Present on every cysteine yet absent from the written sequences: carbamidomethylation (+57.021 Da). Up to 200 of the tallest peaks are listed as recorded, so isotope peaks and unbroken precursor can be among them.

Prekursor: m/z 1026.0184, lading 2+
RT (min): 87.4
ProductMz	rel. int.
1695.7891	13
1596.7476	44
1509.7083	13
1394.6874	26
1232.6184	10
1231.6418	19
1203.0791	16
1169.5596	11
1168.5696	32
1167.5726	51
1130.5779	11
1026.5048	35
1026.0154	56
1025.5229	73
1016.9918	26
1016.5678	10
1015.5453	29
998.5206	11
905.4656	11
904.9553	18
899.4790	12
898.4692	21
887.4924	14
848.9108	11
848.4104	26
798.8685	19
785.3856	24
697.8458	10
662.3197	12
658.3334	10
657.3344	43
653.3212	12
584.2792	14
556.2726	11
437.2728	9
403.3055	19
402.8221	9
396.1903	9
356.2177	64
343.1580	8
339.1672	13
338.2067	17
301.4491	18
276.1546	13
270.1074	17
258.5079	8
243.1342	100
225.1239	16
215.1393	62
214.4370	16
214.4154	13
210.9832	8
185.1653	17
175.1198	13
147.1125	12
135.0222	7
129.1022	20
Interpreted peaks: 147.11 y1 +K | 276.15 y2 +E | 887.49 y7 | 1015.55 y8 +Q | 1130.58 y9 +D | 1231.64 y10 +T | 1394.69 y11 +Y | 697.85 y11²⁺ | 1509.71 y12 +D | 1596.75 y13 +S | 798.87 y13²⁺ | 848.41 y14²⁺ +V | 904.96 y15²⁺ +I | 243.13 b2 +EI | 356.22 b3 +I | 657.33 b6 +VSD | 129.10 y1-H2O | 998.52 y8-NH3 | 225.12 b2-H2O | 338.21 b3-H2O | 437.27 b4-H2O | 215.14 a2 | 1026.02 prec²⁺ | 658.33 b6+i | 848.91 y14²⁺+i
Peptide call: EIIVSDYTDQNLREVEK [0.99]
Modified residues: none
Chemical formula: C88H143N23O33
Precursor mass error: +0.2 ppm
Bond coverage: 11 of 16
Order not fixed by the main ion series: E1-I2, N11-V15

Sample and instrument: Organism: Sus scrofa domesticus. The protease here was trypsin. The fragmentation method was HCD, and the measurements were made on Q Exactive HF.